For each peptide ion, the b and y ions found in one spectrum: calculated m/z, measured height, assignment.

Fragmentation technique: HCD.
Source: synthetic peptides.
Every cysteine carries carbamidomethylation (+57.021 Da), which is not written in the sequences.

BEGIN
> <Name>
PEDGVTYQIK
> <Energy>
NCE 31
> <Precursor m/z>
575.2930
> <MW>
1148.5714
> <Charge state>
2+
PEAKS
923.483 / 100% [y8+]
227.103 / 79% [b2+]
1052.526 / 59% [y9+]
652.366 / 50% [y5+]
342.130 / 43% [b3+]
808.456 / 36% [y7+]
147.113 / 30% [y1+]
260.197 / 22% [y2+]
498.219 / 19% [b5+]
551.319 / 17% [y4+]
399.151 / 15% [b4+]
388.255 / 12% [y3+]
890.389 / 11% [b8+]
599.267 / 10% [b6+]
751.435 / 8% [y6+]
762.330 / 5% [b7+]
1003.473 / 4% [b9+]
326.687 / 1% [y5++]
END

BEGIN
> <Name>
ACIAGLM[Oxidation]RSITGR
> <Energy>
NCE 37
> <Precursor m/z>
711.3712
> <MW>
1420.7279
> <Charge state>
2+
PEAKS
232.075 / 100% [b2+]
175.119 / 55% [y1+]
345.159 / 29% [b3+]
533.304 / 20% [y5+]
333.188 / 9% [y3+]
232.140 / 8% [y2+]
345.206 / 6% [y6++]
446.272 / 6% [y4+]
445.223 / 5% [b8++]
416.196 / 4% [b4+]
473.218 / 4% [b5+]
END

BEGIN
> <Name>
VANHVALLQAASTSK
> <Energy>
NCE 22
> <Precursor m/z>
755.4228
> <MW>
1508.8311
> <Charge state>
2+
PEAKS
989.563 / 100% [y10+]
521.283 / 77% [b5+]
1088.621 / 44% [b11+]
1088.631 / 44% [y11+]
422.215 / 38% [b4+]
422.225 / 38% [y4+]
670.370 / 34% [y13++]
613.349 / 27% [y12++]
592.320 / 23% [b6+]
805.441 / 20% [y8+]
918.525 / 18% [y9+]
692.357 / 17% [y7+]
705.404 / 16% [b7+]
818.488 / 14% [b8+]
705.889 / 11% [y14++]
564.299 / 10% [y6+]
147.113 / 8% [y1+]
234.145 / 8% [y2+]
1017.584 / 3% [b10+]
946.547 / 3% [b9+]
1175.653 / 3% [b12+]
END

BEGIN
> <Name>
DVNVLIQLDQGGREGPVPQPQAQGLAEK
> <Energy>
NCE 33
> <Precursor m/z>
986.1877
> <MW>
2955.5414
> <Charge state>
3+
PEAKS
329.146 / 100% [b3+]
428.214 / 71% [b4+]
941.505 / 70% [y9+]
1166.616 / 47% [y11+]
1208.633 / 43% [y23++]
541.298 / 37% [b5+]
1152.091 / 33% [y22++]
1265.685 / 30% [y12+]
215.103 / 28% [b2+]
1265.175 / 26% [y24++]
1031.519 / 24% [y20++]
517.298 / 19% [y5+]
1088.061 / 17% [y21++]
974.006 / 15% [y19++]
147.113 / 15% [y1+]
716.394 / 14% [y7+]
347.193 / 11% [y3+]
471.256 / 11% [y9++]
645.357 / 8% [y6+]
909.977 / 7% [y18++]
654.382 / 7% [b6+]
583.812 / 6% [y11++]
460.277 / 6% [y4+]
276.155 / 5% [y2+]
END

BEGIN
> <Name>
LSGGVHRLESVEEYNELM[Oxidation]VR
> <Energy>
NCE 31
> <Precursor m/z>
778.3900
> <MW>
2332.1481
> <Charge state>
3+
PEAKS
697.357 / 100% [b13++]
632.836 / 80% [b12++]
778.889 / 77% [b14++]
777.392 / 68% [y6+]
940.456 / 59% [y7+]
518.780 / 51% [b10++]
534.307 / 42% [y4+]
960.468 / 39% [y15++]
475.264 / 38% [b9++]
1069.498 / 38% [y8+]
1067.023 / 37% [y18++]
663.349 / 33% [y5+]
1110.539 / 32% [y19++]
1198.541 / 32% [y9+]
201.123 / 28% [b2+]
568.315 / 25% [b11++]
175.119 / 22% [y1+]
1036.553 / 19% [b10+]
1393.707 / 18% [b13+]
900.432 / 17% [b16++]
421.223 / 17% [y3+]
949.521 / 16% [b9+]
1264.664 / 16% [b12+]
891.938 / 15% [y14++]
835.910 / 14% [b15++]
274.187 / 13% [y2+]
707.395 / 12% [b7+]
551.294 / 10% [b6+]
1038.513 / 10% [y17++]
315.166 / 9% [b4+]
1010.002 / 5% [y16++]
414.235 / 5% [b5+]
956.974 / 5% [b17++]
820.479 / 4% [b8+]
470.731 / 4% [y7++]
1030.491 / 4% [b18++]
1384.641 / 4% [y11+]
END

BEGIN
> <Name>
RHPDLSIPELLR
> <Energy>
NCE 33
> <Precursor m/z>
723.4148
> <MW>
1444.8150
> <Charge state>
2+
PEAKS
940.583 / 100% [y8+]
506.247 / 79% [b4+]
175.119 / 79% [y1+]
1152.662 / 75% [y10+]
1289.721 / 37% [y11+]
401.287 / 36% [y3+]
645.364 / 34% [y11++]
1045.542 / 34% [b9+]
819.447 / 33% [b7+]
636.359 / 29% [b11++]
523.275 / 26% [b9++]
294.167 / 24% [b2+]
1271.711 / 24% [b11+]
627.382 / 21% [y5+]
706.363 / 16% [b6+]
1158.627 / 13% [b10+]
1055.609 / 10% [y9+]
288.203 / 9% [y2+]
827.499 / 9% [y7+]
END

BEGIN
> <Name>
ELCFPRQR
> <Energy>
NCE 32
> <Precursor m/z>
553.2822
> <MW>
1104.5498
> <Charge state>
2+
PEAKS
488.761 / 100% [y7++]
175.119 / 42% [y1+]
432.219 / 28% [y6++]
403.165 / 24% [b3+]
556.331 / 22% [y4+]
243.134 / 17% [b2+]
803.387 / 16% [b6+]
931.445 / 15% [b7+]
303.178 / 14% [y2+]
863.430 / 14% [y6+]
278.669 / 13% [y4++]
352.204 / 12% [y5++]
703.400 / 10% [y5+]
550.233 / 3% [b4+]
459.279 / 2% [y3+]
END

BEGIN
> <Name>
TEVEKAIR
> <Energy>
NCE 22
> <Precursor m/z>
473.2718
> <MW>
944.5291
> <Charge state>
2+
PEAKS
358.227 / 100% [y6++]
715.446 / 84% [y6+]
231.098 / 75% [b2+]
616.378 / 66% [y5+]
487.335 / 25% [y4+]
330.166 / 11% [b3+]
422.748 / 11% [y7++]
359.240 / 10% [y3+]
459.209 / 8% [b4+]
175.119 / 7% [y1+]
END

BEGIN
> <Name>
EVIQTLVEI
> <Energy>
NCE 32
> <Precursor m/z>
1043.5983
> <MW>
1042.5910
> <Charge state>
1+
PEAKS
229.118 / 100% [b2+]
571.309 / 84% [b5+]
342.202 / 80% [b3+]
470.261 / 36% [b4+]
684.393 / 19% [b6+]
END

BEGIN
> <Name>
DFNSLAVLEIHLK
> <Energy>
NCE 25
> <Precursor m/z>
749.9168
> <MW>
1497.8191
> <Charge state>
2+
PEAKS
922.572 / 100% [y8+]
851.535 / 47% [y7+]
752.466 / 43% [y6+]
1035.656 / 23% [y9+]
464.178 / 23% [b4+]
639.382 / 21% [y5+]
1122.688 / 18% [y10+]
648.299 / 14% [b6+]
397.256 / 14% [y3+]
618.869 / 13% [y11++]
510.340 / 12% [y4+]
577.262 / 11% [b5+]
263.103 / 11% [b2+]
747.367 / 10% [b7+]
377.146 / 10% [b3+]
1236.731 / 8% [y11+]
260.197 / 6% [y2+]
147.113 / 5% [y1+]
1239.637 / 4% [b11+]
989.494 / 3% [b9+]
1352.721 / 3% [b12+]
860.451 / 3% [b8+]
561.848 / 3% [y10++]
692.403 / 3% [y12++]
1102.578 / 2% [b10+]
518.332 / 1% [y9++]
END

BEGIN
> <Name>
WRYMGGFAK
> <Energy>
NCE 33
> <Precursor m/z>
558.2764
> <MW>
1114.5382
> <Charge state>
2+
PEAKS
147.113 / 100% [y1+]
898.403 / 31% [b7+]
751.334 / 28% [b6+]
969.440 / 22% [b8+]
218.150 / 17% [y2+]
637.292 / 9% [b4+]
506.251 / 8% [b3+]
479.261 / 8% [y5+]
773.365 / 7% [y7+]
343.188 / 5% [b2+]
694.313 / 4% [b5+]
240.134 / 4% [y5++]
465.237 / 3% [y8++]
365.218 / 3% [y3+]
END

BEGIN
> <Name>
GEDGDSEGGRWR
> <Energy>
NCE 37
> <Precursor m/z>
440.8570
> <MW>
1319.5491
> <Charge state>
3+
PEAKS
424.212 / 100% [y7++]
510.236 / 75% [y9++]
567.750 / 47% [y10++]
316.175 / 34% [y5++]
187.071 / 24% [b2+]
175.119 / 20% [y1+]
481.726 / 13% [y8++]
380.696 / 11% [y6++]
361.198 / 11% [y2+]
631.342 / 7% [y5+]
760.385 / 1% [y6+]
574.321 / 1% [y4+]
END

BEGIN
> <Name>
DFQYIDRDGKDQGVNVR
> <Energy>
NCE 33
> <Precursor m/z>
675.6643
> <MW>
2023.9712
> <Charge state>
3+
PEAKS
817.916 / 100% [y14++]
736.384 / 52% [y13++]
679.842 / 37% [y12++]
881.945 / 36% [y15++]
672.379 / 35% [y6+]
263.103 / 28% [b2+]
622.329 / 28% [y11++]
391.161 / 24% [b3+]
544.320 / 22% [y5+]
787.406 / 21% [y7+]
486.765 / 13% [y9++]
175.119 / 12% [y1+]
388.230 / 6% [y3+]
1053.464 / 6% [b8+]
554.225 / 6% [b4+]
677.307 / 5% [b11++]
972.522 / 4% [y9+]
458.254 / 3% [y8++]
274.187 / 2% [y2+]
938.437 / 2% [b7+]
1087.549 / 2% [y10+]
1238.580 / 1% [b10+]
619.794 / 1% [b10++]
1110.485 / 1% [b9+]
667.309 / 1% [b5+]
955.479 / 1% [y16++]
915.501 / 1% [y8+]
1353.607 / 1% [b11+]
336.693 / 1% [y6++]
394.206 / 1% [y7++]
876.403 / 1% [b15++]
END